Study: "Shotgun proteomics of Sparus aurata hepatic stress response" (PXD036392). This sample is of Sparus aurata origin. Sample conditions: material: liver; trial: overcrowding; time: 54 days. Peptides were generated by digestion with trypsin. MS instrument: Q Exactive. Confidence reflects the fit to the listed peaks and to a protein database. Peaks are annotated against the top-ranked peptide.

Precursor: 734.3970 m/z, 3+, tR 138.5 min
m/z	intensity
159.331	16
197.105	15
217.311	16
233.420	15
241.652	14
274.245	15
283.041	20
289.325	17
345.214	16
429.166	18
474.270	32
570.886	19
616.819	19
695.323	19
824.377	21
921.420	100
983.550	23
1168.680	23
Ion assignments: 695.323: y5, 824.377: y6, 921.420: y7, 983.550: b9
First choice: DLRLPSVTTIAIPEGYNWR [low]